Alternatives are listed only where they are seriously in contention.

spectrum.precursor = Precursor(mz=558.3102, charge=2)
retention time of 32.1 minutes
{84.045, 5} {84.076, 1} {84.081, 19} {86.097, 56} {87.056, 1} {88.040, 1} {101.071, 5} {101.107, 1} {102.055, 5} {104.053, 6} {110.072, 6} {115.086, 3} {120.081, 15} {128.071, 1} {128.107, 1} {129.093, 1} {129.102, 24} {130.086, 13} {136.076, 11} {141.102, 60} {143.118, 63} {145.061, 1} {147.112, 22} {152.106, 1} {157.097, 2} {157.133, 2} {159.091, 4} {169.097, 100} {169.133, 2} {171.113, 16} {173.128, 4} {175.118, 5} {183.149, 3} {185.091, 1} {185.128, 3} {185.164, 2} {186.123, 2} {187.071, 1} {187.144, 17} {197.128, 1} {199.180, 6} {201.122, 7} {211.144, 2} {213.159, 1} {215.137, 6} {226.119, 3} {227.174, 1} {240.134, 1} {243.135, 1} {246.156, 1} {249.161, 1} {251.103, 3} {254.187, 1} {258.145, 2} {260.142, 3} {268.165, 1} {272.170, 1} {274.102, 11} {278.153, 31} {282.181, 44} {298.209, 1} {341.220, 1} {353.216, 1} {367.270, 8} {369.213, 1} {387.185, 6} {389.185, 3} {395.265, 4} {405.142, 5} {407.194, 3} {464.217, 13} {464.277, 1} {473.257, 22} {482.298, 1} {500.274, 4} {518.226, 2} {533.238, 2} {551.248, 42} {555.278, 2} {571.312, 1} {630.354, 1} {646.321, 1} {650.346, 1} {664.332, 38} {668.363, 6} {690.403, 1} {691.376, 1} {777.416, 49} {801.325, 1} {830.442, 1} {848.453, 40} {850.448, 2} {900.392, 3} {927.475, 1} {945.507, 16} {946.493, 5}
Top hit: AVPALISGEMK
Confidence in the match: near certain, 99%
Calculated monoisotopic mass: 1114.6056 Da | Precursor error: +0.2 ppm | Explained intensity: 83% | Cleavages seen: 9 of 10 | From protein: Phospholipid:diacylglycerol acyltransferase (LRO1, P40345) | Protein's organism: Saccharomyces cerevisiae | Observed mass: 1114.606 Da | Residues whose order the peaks leave open: A1-V2
Peak annotations:
* 169.10 = internal PA
* 143.12 = a2
* 141.10 = internal PA-CO
* 86.10 = imm(L/I)
* 777.42 = y7
* 282.18 = internal PAL
* 551.25 = y5
* 848.45 = y8
* 664.33 = y6
* 278.15 = y2
* 129.10 = y1-H2O
* 147.11 = y1
* 473.26 = y9++
* 84.08 = imm(K-NH3)
* 171.11 = b2
* 945.51 = y9
* 464.22 = y4
* 130.09 = y1-NH3
* 274.10 = internal SGE
* 201.12 = internal IS
* 387.19 = internal ISGE
* 104.05 = imm(M)
* 199.18 = internal LI-CO
* 84.05 = imm(E-H2O)
* 102.06 = imm(E)
* 405.14 = internal SGEM
* 395.27 = internal PALI
* 173.13 = internal IS-CO
* 260.14 = y2-H2O
* 407.19 = y3
* 185.13 = internal AL
* 389.19 = y3-H2O
* 533.24 = y5-H2O
* 169.13 = internal VP-CO
* 157.13 = internal AL-CO
* 258.15 = internal ISG
* 268.17 = b3
* 145.06 = internal SG
* 482.30 = internal PALIS
* 187.07 = internal GE
* 197.13 = internal VP
* 227.17 = internal LI
* 646.32 = y6-H2O
* 101.11 = imm(K)
* 240.13 = internal ISG-H2O
* 830.44 = y8-H2O

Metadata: The biological material was derived from Saccharomyces cerevisiae. The study maps sites on the H3K79 methyltransferase Dot1p that are phosphorylated by the MAP kinase Hog1p, using in vitro kinase assays with dead-kinase controls (Hog1p-K52R, Hog1p-D144A) to rule out co-purified kinases. This entry holds one run: Dot1p purified from a yeast hog1 slt2 double-knockout strain. The sample: material: purified Dot1p protein (gel band). Digestion was done with trypsin. The spectra were recorded on Q Exactive HF.